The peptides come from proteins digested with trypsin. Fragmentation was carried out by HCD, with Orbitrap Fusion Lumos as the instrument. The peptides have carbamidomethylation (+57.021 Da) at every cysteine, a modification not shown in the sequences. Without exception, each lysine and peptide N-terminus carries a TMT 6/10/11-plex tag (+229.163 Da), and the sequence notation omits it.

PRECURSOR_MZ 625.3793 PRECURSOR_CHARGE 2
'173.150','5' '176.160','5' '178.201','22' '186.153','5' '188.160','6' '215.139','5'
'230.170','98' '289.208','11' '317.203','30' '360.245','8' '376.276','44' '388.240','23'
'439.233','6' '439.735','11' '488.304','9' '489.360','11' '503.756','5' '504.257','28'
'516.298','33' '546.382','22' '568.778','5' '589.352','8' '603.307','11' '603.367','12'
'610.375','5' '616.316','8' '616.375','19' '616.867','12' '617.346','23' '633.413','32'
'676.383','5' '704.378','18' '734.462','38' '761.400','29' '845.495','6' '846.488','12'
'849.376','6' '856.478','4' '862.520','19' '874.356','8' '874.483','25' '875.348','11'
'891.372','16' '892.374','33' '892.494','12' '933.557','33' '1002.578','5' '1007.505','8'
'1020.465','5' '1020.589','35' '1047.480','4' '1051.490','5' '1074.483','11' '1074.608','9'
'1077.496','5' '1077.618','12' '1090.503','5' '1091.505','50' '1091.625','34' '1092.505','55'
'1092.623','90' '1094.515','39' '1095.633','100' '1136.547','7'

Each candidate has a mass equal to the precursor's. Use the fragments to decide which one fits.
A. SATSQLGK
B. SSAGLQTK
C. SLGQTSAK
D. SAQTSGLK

The answer is D. Matches among the b and y ions: 8 for A, 5 for B, 4 for C and 14 for D.

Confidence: confident, 99%
Assignments: 230.170 [intact tag], 289.208 [a1], 317.203 [b1], 360.245 [a2], 376.276 [y1], 388.240 [b2], 488.304 [a3], 489.360 [y2], 516.298 [b3], 546.382 [y3], 589.352 [a4], 616.375 [p-H2O²⁺], 616.867 [p-NH3²⁺], 617.346 [b4], 633.413 [y4], 676.383 [a5], 704.378 [b5], 734.462 [y5], 761.400 [b6], 845.495 [y6-NH3], 846.488 [a7], 856.478 [b7-H2O], 862.520 [y6], 874.483 [b7], 933.557 [y7]